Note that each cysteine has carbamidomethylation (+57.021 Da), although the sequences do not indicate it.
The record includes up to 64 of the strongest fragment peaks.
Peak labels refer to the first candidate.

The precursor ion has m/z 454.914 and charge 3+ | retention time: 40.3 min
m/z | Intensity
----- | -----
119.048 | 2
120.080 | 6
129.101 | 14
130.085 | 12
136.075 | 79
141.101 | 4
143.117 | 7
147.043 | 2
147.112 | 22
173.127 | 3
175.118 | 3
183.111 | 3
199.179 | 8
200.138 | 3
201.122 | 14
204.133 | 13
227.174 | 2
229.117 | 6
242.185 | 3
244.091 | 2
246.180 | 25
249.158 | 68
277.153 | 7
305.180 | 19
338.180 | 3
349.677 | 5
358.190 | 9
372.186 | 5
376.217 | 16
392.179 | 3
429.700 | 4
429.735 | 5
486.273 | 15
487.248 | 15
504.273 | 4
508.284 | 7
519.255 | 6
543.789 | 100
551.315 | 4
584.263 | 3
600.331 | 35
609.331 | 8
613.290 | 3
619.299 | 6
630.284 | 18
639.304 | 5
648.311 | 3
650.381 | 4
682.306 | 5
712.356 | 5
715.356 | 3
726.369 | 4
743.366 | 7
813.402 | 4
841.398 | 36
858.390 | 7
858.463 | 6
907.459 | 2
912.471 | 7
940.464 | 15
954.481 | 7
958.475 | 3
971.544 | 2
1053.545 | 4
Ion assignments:
m/z 147.112: y_1
m/z 246.180: y_2
m/z 858.463: y_7
m/z 429.735: y_7^2
m/z 971.544: y_8
m/z 486.273: y_8^2
m/z 543.789: y_9^2
m/z 600.331: y_10^2
m/z 277.153: b_2
m/z 392.179: b_3
m/z 129.101: y_1-H2O
m/z 130.085: y_1-NH3
m/z 487.248: b_4-H2O
m/z 249.158: a_2
m/z 201.122: internal-ID-CO
m/z 229.117: internal-ID
m/z 136.075: imm. Y
Hits:
#1 YIDITRPEEVK (0.99)
Elemental formula: C61H99N15O20; Theoretical neutral mass: 1361.7191 Da; Matched intensity: 58%; Source protein: Reticulon-1 (RTN1, Q16799); Position in protein: 196-206; Organism: Homo sapiens

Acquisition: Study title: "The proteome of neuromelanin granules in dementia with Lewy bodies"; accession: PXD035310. The sample is from Homo sapiens. Protease: trypsin. Setup: Orbitrap Fusion Lumos, HCD.